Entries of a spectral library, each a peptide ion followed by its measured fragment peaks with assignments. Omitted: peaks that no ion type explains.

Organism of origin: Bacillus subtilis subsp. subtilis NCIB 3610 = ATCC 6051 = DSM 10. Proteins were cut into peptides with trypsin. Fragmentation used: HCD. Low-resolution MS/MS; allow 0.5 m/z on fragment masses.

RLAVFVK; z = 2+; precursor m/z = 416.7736
228.20 3 y2-H2O
246.21 13 y2
324.19 2 b3-NH3
341.24 7 b3
393.24 3 y3
412.31 12 a4
423.29 4 b4-NH3
440.25 48 b4
441.26 8 b4 iso1
570.29 5 b5-NH3
571.31 2 b5-NH3 iso1
587.31 100 b5
588.34 15 b5 iso1
686.33 33 b6
687.30 8 b6 iso1
Assignment confidence: 99%

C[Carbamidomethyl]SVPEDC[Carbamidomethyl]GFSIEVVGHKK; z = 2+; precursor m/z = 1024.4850
220.15 13 a2
230.11 41 b2-H2O
248.05 44 b2
257.21 4 y2-H2O
275.27 17 y2
329.14 91 b3-H2O
347.10 41 b3
412.19 14 y3
469.22 33 y4
568.20 22 y5
667.28 17 y6
738.32 11 y13 2+
796.47 12 y7
842.48 14 y15-H2O 2+
851.52 100 y15 2+
901.02 5 y16 2+
909.45 7 y8
996.67 34 y9
1143.52 13 y10
Assignment confidence: 99%

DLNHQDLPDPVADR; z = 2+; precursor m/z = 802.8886
201.18 4 a2
326.15 5 b3-NH3
442.15 7 y4-H2O
452.12 8 a4
480.21 8 b4
539.20 7 y5-H2O
540.26 10 y5-NH3
557.20 100 y5
558.17 33 y5 iso1
608.14 6 b5
631.91 6 y11 2+
706.28 5 b6-NH3
723.18 9 b6
769.30 17 y7
882.43 10 y8
997.49 9 y9
1048.41 4 b9
1108.49 4 y10-NH3
1125.54 7 y10
Assignment confidence: 99%

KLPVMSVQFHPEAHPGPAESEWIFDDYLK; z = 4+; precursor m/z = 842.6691
242.16 49 b2
260.14 26 y2
423.26 28 y3
538.22 34 y4
653.24 21 y5
800.33 58 y6
807.00 22 y13 2+
884.30 100 y15 2+
913.50 35 y7
914.41 16 y7 iso1
977.85 39 y25 3+
1099.52 28 y8
1101.26 86 y19 2+
1135.32 13 b21 2+
1167.61 16 b10
1168.58 13 b10 iso1
1169.68 21 y20 2+
Assignment confidence: 99%

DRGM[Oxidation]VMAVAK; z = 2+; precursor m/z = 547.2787
218.12 100 y2
272.19 14 b2
317.19 17 y3
353.64 36 b6 2+
389.36 45 b7 2+
476.05 18 b4
489.93 56 y9 2+
519.24 44 y5
575.24 13 b5
706.21 29 b6
707.22 13 b6 iso1
777.22 66 b7
778.25 22 b7 iso1
822.38 19 y8
848.32 23 a8
876.33 50 b8
947.39 32 b9
Assignment confidence: 98%